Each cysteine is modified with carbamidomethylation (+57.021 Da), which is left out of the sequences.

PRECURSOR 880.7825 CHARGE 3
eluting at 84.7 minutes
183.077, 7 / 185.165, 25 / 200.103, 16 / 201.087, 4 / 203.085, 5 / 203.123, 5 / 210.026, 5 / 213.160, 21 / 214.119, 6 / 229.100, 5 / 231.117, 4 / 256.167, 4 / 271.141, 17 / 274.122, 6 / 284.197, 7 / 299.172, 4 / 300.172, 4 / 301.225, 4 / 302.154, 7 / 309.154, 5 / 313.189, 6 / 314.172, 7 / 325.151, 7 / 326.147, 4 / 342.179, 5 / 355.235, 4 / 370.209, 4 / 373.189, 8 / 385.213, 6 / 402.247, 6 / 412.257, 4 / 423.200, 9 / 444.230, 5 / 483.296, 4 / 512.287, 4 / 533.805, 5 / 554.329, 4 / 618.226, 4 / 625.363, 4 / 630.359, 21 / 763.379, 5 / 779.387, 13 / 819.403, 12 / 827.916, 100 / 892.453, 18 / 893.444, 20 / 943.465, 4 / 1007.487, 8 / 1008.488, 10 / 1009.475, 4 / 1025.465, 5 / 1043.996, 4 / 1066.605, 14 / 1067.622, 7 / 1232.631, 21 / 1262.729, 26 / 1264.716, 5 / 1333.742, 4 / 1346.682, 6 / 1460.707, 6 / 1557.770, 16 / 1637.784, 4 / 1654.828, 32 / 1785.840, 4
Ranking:
1) LVAQAAAMVMPPNNPKDFDVENIR, 99%
Mods: none; Formula: C115H186N32O35S2; Calculated mass: 2639.3200 Da; Explained intensity: 77%; Protein: CCT-theta (BN1205_035610, A0A125YSE3); Taxon: Toxoplasma gondii; Stretches of unproven order: L1-V2, M8-V9, P15-K16, V20-E21, N22-R24
Peak labels: a2 at 185.165; AQ internal at 200.103; AM internal at 203.085; MV-CO internal at 203.123; b2 at 213.160; AAA internal at 214.119; MP internal at 229.100; MV internal at 231.117; AQA internal at 271.141; AAM internal at 274.122; b3 at 284.197; VAQ internal at 299.172; AMV internal at 302.154; PPN internal at 309.154; PNN internal at 326.147; AQAA internal at 342.179; VAQA internal at 370.209; y6^2 at 373.189; y3-NH3 at 385.213; y3 at 402.247; b4 at 412.257; PPNN internal at 423.200; b5 at 483.296; b6 at 554.329; b7 at 625.363; y5 at 630.359; y13^2 at 779.387; y14-NH3^2 at 819.403; y14^2 at 827.916; y7 at 892.453; y15^2 at 893.444; y8 at 1007.487; y17^2 at 1008.488; y18^2 at 1043.996; y10 at 1232.631; y11 at 1346.682; y12 at 1460.707; y13 at 1557.770; y14-NH3 at 1637.784; y14 at 1654.828; y15 at 1785.840

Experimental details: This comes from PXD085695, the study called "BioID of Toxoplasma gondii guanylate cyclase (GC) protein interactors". The sample was sourced from Toxoplasma gondii RH. Experimental condition: strain: RH; material: tachyzoites (purified from human foreskin fibroblasts); treatment: biotin 160 µM; time: 18 h; medium: D10 medium on human foreskin fibroblasts; extract: streptavidin pull-down of biotinylated proteins, on-bead trypsin digest. Cleavage enzyme: trypsin. The instrument was Q Exactive.